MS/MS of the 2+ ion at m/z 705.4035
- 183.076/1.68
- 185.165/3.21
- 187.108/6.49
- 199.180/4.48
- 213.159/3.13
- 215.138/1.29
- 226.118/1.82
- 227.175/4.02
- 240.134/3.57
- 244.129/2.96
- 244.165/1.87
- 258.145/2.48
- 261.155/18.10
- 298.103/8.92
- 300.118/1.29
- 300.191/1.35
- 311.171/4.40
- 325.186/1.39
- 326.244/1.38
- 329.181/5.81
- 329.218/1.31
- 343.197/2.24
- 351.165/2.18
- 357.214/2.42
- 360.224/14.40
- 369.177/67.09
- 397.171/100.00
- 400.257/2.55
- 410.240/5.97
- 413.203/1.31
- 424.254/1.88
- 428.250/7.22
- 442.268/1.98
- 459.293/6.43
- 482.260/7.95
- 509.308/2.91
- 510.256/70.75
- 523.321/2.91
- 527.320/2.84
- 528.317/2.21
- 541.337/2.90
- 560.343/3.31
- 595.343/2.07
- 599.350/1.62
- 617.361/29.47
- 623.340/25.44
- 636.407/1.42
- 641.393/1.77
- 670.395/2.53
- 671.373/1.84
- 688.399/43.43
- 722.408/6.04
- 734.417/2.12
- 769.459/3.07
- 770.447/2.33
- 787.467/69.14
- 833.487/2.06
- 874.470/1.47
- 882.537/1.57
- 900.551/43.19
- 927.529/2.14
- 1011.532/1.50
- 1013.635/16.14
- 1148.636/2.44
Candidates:
1. (-17.03)-QADVLIVAGTVVNK (high, 99%)
Modifications: cyclisation to pyroglutamate on the N-terminus
Monoisotopic mass: 1408.7926 Da
Precursor error: -0.1 ppm
Explained intensity: 89%
Backbone bonds with an ion: 11 of 13
Source protein: NADH-quinone oxidoreductase subunit B (nuoB, O67334)
Residues: 63-76
Organism: Aquifex aeolicus
Observed mass: 1408.792 Da
Residues the ladder does not order: Q1-A2, N13-K14
Fragment ions: 397.171 [b4], 510.256 [b5], 787.467 [y8], 369.177 [a4], 688.399 [y7], 900.551 [y9], 617.361 [y6], 623.340 [b6], 261.155 [y2], 1013.635 [y10], 360.224 [y3], 298.103 [b3], 482.260 [a5], 459.293 [y4], 722.408 [b7], 329.181 [internal VAGT], 199.180 [internal LI-CO], 227.175 [internal LI], 240.134 [internal GTV-H2O], 560.343 [y5], 185.165 [internal VL-CO], 213.159 [internal VL], 769.459 [y8-H2O], 244.129 [y2-NH3], 258.145 [internal GTV], 357.214 [internal GTVV], 770.447 [y8-NH3], 343.197 [y3-NH3], 595.343 [a6], 442.268 [y4-NH3], 671.373 [y7-NH3], 183.076 [b2], 599.350 [y6-H2O], 882.537 [y9-H2O], 326.244 [internal VLI], 300.191 [internal TVV]

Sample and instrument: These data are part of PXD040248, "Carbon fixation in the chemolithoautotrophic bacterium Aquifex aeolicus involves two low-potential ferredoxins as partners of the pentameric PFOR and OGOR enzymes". Sample source (organism): Aquifex aeolicus. Recorded for this sample: strain: VF5; material: cells; medium: SME mineral medium with thiosulfate under H2/CO2; time: late exponential phase; extract: total protein extract (5% SDS), S-Trap digestion. Enzyme: trypsin. Instrument: Q Exactive (fragmentation by HCD).